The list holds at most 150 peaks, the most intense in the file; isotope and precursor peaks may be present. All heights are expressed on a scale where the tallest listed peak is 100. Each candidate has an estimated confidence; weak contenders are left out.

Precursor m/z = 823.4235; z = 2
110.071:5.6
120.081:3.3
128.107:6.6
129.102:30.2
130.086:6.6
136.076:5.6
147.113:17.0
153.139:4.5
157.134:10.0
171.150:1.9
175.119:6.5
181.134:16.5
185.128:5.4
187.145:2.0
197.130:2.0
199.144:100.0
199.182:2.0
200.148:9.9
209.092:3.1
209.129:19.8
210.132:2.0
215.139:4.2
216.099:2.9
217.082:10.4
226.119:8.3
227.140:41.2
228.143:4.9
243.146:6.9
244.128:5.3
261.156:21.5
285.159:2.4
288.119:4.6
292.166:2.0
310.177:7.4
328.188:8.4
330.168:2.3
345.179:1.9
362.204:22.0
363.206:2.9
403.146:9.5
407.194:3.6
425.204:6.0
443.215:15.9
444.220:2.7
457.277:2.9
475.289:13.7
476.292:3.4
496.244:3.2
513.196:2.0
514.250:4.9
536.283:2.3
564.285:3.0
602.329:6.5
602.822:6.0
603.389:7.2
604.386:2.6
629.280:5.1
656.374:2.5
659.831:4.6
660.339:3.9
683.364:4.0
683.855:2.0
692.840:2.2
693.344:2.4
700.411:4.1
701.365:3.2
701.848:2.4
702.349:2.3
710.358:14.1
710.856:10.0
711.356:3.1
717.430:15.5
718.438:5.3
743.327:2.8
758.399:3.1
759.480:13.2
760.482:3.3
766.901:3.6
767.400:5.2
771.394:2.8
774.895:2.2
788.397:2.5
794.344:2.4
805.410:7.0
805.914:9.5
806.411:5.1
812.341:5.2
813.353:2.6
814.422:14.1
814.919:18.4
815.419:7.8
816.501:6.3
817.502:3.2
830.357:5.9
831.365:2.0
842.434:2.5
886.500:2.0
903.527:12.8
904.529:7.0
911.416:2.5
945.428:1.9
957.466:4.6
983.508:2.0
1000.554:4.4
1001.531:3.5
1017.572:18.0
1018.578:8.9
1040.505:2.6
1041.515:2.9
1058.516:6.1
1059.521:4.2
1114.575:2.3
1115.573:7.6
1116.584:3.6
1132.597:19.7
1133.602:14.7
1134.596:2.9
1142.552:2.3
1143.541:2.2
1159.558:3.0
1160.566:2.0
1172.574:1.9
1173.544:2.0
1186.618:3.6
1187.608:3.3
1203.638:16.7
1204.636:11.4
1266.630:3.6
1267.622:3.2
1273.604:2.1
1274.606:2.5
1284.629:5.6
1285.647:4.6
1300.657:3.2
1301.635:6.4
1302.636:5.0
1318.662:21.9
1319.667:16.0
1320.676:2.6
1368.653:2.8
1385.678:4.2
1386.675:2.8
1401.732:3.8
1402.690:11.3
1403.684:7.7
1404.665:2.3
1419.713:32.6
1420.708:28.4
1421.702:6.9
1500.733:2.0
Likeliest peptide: (ac)-ALTDADNSVNKLTNK
How sure: 0.80
Annotated peaks:
199.14: a2+
227.14: b2+
1419.71: y13+
129.10: y1-H2O+
1420.71: y13+ iso1
362.20: y3+
1318.66: y12+
261.16: y2+
209.13: b2-H2O+
1132.60: y10+
814.92: p-NH3++
1017.57: y9+
147.11: y1+
1203.64: y11+
1319.67: y12+ iso1
443.22: b4+
717.43: y6+
1133.60: y10+ iso1
814.42: p-H2O++
710.36: y13++
475.29: y4+
903.53: y8+
1204.64: y11+ iso1
1402.69: y13-NH3+
217.08: TD internal
710.86: y13++ iso1
200.15: a2+ iso1
403.15: TDAD internal
1018.58: y9+ iso1
328.19: b3+
815.42: p-NH3++ iso1
1403.68: y13-NH3+ iso1
1115.57: y10-NH3+
310.18: b3-H2O+
603.39: y5+
904.53: y8+ iso1
243.15: y2-H2O+
1421.70: y13+ iso2
130.09: y1-NH3+
602.33: y11++
1301.64: y12-NH3+
816.50: y7+
425.20: b4-H2O+
830.36: b8+
718.44: y6+ iso1
244.13: y2-NH3+
812.34: b8-H2O+
767.40: y14++ iso1
629.28: b6+
1302.64: y12-NH3+ iso1
228.14: b2+ iso1
514.25: b5+
288.12: TDA internal
659.83: y12++
1000.55: y9-NH3+
1385.68: b13+
215.14: LT internal
660.34: y12++ iso1
766.90: y14++
1116.58: y10-NH3+ iso1
1186.62: y11-NH3+
1266.63: b12-H2O+
476.29: y4+ iso1
817.50: y7+ iso1
1267.62: b12-H2O+ iso1
1300.66: y12-H2O+
496.24: b5-H2O+
711.36: y13++ iso2
457.28: y4-H2O+
216.10: TN internal
363.21: y3+ iso1
1134.60: y10+ iso2
1368.65: b13-NH3+
743.33: b7+
1386.68: b13+ iso1
444.22: b4+ iso1
1320.68: y12+ iso2
911.42: b9-H2O+
701.85: y13-NH3++
693.34: b13++
1114.58: y10-H2O+
330.17: LTD internal
702.35: y13-NH3++ iso1
197.13: LT-H2O internal
886.50: y8-NH3+
831.37: b8+ iso1
210.13: b2-H2O+ iso1
187.15: LT-CO internal
345.18: y3-NH3+

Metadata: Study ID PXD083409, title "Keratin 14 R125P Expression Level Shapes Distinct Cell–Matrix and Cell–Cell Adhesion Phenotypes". Material from Homo sapiens was analysed. The study asks how the expression level of the dominant keratin 14 R125P mutation, which causes epidermolysis bullosa simplex, reshapes the adhesome and matrisome. Integrin adhesion complexes were isolated from isogenic human keratinocyte lines expressing defined ratios of wild-type and mutant K14 and quantified by label-free spectral-count proteomics. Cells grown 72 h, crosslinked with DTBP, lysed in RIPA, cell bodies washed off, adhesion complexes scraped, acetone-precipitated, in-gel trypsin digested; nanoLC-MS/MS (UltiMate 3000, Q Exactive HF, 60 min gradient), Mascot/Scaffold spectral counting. Sample conditions: material: integrin adhesion complexes from keratinocytes; time: 72 h culture; extract: DTBP-crosslinked integrin adhesion complex isolation, in-gel trypsin digestion. The digest was prepared with trypsin. Acquisition instrument: Q Exactive HF.